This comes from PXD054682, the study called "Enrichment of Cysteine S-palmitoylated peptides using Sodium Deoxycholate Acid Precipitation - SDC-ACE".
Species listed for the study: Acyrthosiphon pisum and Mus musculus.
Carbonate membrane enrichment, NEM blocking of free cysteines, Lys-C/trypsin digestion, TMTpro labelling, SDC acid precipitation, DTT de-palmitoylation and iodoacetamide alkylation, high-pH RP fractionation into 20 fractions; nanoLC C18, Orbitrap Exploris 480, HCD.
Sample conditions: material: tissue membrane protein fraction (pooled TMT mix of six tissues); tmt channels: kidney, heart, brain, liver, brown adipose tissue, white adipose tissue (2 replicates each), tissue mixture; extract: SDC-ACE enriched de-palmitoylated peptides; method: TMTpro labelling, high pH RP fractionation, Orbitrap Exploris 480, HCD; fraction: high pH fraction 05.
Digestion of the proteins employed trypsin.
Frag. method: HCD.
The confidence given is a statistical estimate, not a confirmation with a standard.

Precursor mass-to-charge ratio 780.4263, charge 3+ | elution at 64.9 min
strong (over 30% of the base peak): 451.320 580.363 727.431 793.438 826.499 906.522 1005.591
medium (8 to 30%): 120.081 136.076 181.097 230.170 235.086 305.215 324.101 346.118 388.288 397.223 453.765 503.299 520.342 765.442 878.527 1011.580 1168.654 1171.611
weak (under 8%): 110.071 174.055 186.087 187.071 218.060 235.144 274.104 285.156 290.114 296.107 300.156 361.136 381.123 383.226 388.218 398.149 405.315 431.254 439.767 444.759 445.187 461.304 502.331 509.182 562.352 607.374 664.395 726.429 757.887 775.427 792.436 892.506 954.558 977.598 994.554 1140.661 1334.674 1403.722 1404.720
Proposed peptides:
1. K(+304.21)SSGEIVYC(+57.02)GQVFEK(+304.21) | 95%
Error: +3.5 ppm
Matched intensity: 86%
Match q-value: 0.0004
Source protein: Large ribosomal subunit protein eL20 (Rpl18a, P62717)
Position in protein: 56-70
Observed mass: 2338.257 Da
Order not shown by the fragments: K1-S2
Peak labels: 451.320 -> y1, 580.363 -> y2, 727.431 -> y3, 826.499 -> y4, 954.558 -> y5, 1011.580 -> y6, 1171.611 -> y7, 1334.674 -> y8, 520.342 -> b2, 607.374 -> b3, 664.395 -> b4, 793.438 -> b5, 397.223 -> b5(2+), 906.522 -> b6, 453.765 -> b6(2+), 1005.591 -> b7, 503.299 -> b7(2+), 1168.654 -> b8, 562.352 -> y2-H2O, 994.554 -> y6-NH3, 502.331 -> b2-H2O, 775.427 -> b5-H2O, 388.218 -> b5-H2O(2+), 444.759 -> b6-H2O(2+), 405.315 -> a1, 765.442 -> a5, 878.527 -> a6, 977.598 -> a7, 1140.661 -> a8, 186.087 -> internal GQ, 187.071 -> internal GE, 218.060 -> internal C(+57.02)G, 274.104 -> internal SGE, 285.156 -> internal GQV, 296.107 -> internal YC(+57.02)-CO, 300.156 -> internal GEI, 324.101 -> internal YC(+57.02), 346.118 -> internal C(+57.02)GQ, 361.136 -> internal SSGE, 381.123 -> internal YC(+57.02)G, 445.187 -> internal C(+57.02)GQV, 509.182 -> internal YC(+57.02)GQ, 120.081 -> imm. F, 136.076 -> imm. Y, 305.215 -> whole tag